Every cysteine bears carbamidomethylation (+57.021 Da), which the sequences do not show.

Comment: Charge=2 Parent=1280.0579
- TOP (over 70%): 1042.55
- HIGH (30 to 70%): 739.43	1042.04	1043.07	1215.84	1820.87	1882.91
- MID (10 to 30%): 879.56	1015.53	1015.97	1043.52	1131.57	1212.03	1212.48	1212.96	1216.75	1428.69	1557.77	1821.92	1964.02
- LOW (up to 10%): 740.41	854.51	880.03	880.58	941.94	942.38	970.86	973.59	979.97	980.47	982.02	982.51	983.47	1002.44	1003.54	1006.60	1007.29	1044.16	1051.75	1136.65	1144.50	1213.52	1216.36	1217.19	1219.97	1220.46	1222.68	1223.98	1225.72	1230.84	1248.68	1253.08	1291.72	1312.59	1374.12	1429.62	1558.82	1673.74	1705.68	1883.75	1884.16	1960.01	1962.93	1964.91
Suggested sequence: SAELEFPLDEPDSM(ox)GADPGPPDEK, probability 90%
Chemical formula: C109H163N25O44S
Monoisotopic mass: 2558.1006 Da
Mass error: +0.2 ppm
Explained intensity: 34%
Bonds covered: 8 of 23
Protein match: Microprocessor complex subunit DGCR8 (DGCR8, Q8WYQ5)
Protein positions: 385-408
What each peak is:
* 739.43 = y7
* 854.51 = y8
* 982.51 = y10
* 1428.69 = y14
* 1557.77 = y15
* 1882.91 = y18
* 941.94 = y18++
* 1015.53 = y19++
* 1136.65 = y21++
* 1002.44 = b9
* 1131.57 = b10
* 1705.68 = b16
* 1820.87 = b17
* 1006.60 = y19-H2O++
* 740.41 = y7 iso1
* 983.47 = y10 iso1
* 1003.54 = b9 iso1
* 1429.62 = y14 iso1
* 1558.82 = y15 iso1
* 1821.92 = b17 iso1
* 1883.75 = y18 iso1

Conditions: Organism of origin: Homo sapiens. Sample conditions: material: DGCR8 protein gel band; genotype: control; extract: in-gel tryptic digest. Proteins were proteolysed with trypsin. Measured on Orbitrap Fusion (CID). Fragment tolerance: 0.5 m/z.